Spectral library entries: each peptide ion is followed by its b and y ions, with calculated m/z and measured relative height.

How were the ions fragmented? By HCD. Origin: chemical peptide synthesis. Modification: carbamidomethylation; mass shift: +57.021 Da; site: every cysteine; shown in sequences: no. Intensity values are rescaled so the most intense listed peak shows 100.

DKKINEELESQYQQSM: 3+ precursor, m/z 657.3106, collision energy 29
150.058	84	y1
237.090	100	y2
244.129	6	b2
365.149	17	y3
372.224	4	b3
429.222	9	b7^2+
485.308	8	b4
485.764	11	b8^2+
493.208	2	y4
550.285	16	b9^2+
593.801	9	b10^2+
599.351	3	b5
656.271	2	y5
657.830	68	b11^2+
728.394	7	b6
739.362	27	b12^2+
803.391	28	b13^2+
857.436	9	b7
867.421	22	b14^2+
910.937	7	b15^2+
970.520	6	b8
1099.563	7	b9
1186.595	3	b10
1314.654	4	b11

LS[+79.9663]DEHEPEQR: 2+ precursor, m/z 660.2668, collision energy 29
175.119	11	y1
303.178	32	y2
398.191	19	y6^2+
462.712	28	y7^2+
520.226	9	y8^2+
529.273	100	y4
658.315	37	y5
795.374	19	y6
924.417	7	y7

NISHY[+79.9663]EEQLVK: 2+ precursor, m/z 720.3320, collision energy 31
147.113	47	y1
228.134	19	b2
246.181	33	y2
315.166	5	b3
359.265	10	y3
452.225	8	b4
477.174	9	b7^2+
487.324	8	y4
541.203	24	b8^2+
563.252	40	y8^2+
597.745	12	b9^2+
606.768	100	y9^2+
616.366	9	y5
647.279	2	b10^2+
663.310	19	y10^2+
695.255	8	b5
745.409	10	y6
824.297	11	b6
953.340	23	b7
988.439	28	y7
1081.399	58	b8
1125.498	17	y8
1194.483	36	b9
1212.530	45	y9
1293.551	12	b10

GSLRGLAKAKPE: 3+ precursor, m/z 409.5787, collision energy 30
145.061	6	b2
148.060	4	y1
245.113	100	y2
286.674	12	y5^2+
292.679	2	b6^2+
322.192	14	y6^2+
373.208	9	y3
392.245	2	b8^2+
407.245	2	y8^2+
414.246	7	b4
427.764	9	b9^2+
444.245	36	y4
471.267	9	b5
485.296	5	y9^2+
491.811	15	b10^2+
540.338	5	b11^2+
541.838	16	y10^2+
572.340	22	y5
584.352	33	b6
585.354	13	y11^2+
643.377	11	y6
655.389	44	b7
783.484	4	b8
854.521	6	b9